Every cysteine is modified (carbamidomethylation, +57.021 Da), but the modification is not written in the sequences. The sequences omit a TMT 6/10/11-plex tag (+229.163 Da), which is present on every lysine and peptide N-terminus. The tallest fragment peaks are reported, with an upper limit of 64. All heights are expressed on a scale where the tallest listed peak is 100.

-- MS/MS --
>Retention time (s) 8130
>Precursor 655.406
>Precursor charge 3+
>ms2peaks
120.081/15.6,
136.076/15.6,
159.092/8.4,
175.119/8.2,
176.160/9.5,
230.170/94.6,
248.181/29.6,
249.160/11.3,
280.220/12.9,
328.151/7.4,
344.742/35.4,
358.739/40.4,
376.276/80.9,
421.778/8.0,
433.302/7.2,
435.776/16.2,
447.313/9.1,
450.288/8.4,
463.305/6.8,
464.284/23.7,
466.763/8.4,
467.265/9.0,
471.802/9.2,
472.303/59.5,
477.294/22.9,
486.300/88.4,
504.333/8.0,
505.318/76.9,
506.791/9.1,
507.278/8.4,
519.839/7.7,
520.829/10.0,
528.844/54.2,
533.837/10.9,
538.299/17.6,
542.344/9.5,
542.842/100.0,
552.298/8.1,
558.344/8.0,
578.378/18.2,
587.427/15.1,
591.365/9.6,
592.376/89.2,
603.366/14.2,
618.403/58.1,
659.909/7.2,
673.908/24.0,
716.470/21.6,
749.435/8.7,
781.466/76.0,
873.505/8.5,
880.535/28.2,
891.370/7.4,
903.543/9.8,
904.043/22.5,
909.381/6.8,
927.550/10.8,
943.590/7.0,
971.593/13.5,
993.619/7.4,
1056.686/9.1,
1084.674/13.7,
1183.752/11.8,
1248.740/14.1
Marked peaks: 542.842 = b6++; 230.170 = intact tag; 592.376 = b7++; 486.300 = b5++; 376.276 = y1+; 505.318 = y2+; 781.466 = y4+; 618.403 = y3+; 358.739 = b2++; 880.535 = y5+; 673.908 = b8++; 477.294 = b5-H2O++; 716.470 = b2+; 435.776 = b4++; 136.076 = immonium Y; 587.427 = b1+; 1248.740 = y9+; 1084.674 = b6+; 971.593 = b5+; 1183.752 = b7+; 533.837 = b6-H2O++; 1056.686 = a6+; 993.619 = y6+
Sequences that fit: {"KEPGTLVYIEK": 0.99}
Molecular formula: C83[13C]12H157N16[15N]3O24
Calculated monoisotopic mass: 1963.1962 Da
Intensity explained: 62%
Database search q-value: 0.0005
Protein match: Sickle tail protein homolog (KIAA1217, Q5T5P2)

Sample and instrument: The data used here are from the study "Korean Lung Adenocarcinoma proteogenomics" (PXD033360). Source species: Homo sapiens. Conditions of this sample: material: lung tissue; clinical group: never-smoker lung adenocarcinoma without EGFR or ALK alteration; extract: tryptic peptides, high-pH reversed-phase fraction, global proteome; fraction: 10. Protease for the digest: trypsin. Data were collected with HCD fragmentation on Q Exactive.